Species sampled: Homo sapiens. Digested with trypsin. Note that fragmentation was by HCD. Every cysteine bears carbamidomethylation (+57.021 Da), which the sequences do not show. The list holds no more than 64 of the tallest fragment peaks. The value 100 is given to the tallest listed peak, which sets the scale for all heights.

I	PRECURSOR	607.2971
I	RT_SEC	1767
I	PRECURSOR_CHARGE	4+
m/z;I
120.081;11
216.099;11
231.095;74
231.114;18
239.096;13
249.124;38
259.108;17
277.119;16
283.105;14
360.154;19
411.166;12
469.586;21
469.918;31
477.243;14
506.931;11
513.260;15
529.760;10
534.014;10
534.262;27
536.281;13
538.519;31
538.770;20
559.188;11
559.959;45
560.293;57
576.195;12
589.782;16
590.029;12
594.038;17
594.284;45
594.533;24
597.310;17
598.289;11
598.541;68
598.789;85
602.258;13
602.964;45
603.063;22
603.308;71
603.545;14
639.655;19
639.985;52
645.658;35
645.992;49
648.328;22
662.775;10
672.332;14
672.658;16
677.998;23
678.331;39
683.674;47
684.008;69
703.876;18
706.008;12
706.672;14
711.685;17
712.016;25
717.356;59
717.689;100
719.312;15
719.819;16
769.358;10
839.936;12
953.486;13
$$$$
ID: EFTNQEAAEPKEVPAHSTEVGR (90%)
Formula: C103H160N30O38
Theoretical neutral mass: 2425.1510 Da
Matched intensity: 41%
Backbone bonds with an ion: 8 of 21
Protein match: Leucine-rich repeat flightless-interacting protein 1 (LRRFIP1, Q32MZ4)
Observed mass: 2425.159 Da
Marked peaks: 648.328 -> y6; 953.486 -> y9 +PAH; 477.243 -> y9(2+); 703.876 -> y13(2+); 469.586 -> y13(3+); 536.281 -> y15(3+) +AE; 559.959 -> y16(3+) +A; 645.658 -> y18(3+) +QE; 683.674 -> y19(3+) +N; 717.356 -> y20(3+) +T; 277.119 -> b2 +EF; 259.108 -> b2-18; 360.154 -> b3-18; 602.258 -> b5-18; 249.124 -> a2; 120.081 -> immonium F; 469.918 -> y13(3+) 13C; 560.293 -> y16(3+) 13C; 645.992 -> y18(3+) 13C; 684.008 -> y19(3+) 13C; 717.689 -> y20(3+) 13C